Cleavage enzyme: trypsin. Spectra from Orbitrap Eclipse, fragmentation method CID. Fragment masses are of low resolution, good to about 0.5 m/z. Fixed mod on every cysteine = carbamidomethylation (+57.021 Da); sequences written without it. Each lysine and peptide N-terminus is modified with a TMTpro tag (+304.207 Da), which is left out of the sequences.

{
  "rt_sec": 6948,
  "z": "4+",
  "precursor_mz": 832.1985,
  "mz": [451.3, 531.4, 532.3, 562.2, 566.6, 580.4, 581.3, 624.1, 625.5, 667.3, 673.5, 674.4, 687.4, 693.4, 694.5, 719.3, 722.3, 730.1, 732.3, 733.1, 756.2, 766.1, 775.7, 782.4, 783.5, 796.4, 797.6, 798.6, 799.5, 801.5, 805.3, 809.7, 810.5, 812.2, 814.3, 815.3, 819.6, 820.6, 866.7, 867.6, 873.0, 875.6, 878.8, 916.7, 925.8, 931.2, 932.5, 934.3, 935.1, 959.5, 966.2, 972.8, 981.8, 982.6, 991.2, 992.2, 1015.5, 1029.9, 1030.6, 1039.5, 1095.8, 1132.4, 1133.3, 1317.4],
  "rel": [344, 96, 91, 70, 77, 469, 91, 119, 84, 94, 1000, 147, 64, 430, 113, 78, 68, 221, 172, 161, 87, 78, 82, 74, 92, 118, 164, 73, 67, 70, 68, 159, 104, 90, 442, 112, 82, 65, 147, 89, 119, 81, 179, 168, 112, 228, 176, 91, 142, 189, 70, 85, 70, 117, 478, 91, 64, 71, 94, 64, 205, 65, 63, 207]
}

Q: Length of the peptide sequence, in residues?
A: The peptide is 24 residues long.

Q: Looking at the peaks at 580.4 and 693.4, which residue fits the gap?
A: The distance between the peaks is 113.0, which fits the residue mass of leucine or isoleucine (L/I), 113.1.

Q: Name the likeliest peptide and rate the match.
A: LENTGIEANVLCLESEISENILEK
Est. probability: 99%

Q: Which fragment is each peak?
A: y1 = 451.3 | y2 = 580.4 | y3 = 693.4 | y8++ = 625.5 | y14++ = 991.2 | b5 = 819.6 | b6 = 932.5 | b8 = 1132.4 | b10++ = 673.5 | b13++ = 866.7 | b14++ = 931.2 | b17++ = 1095.8 | b21++ = 1317.4 | y2-H2O = 562.2 | y2 13C = 581.3 | y3 13C = 694.5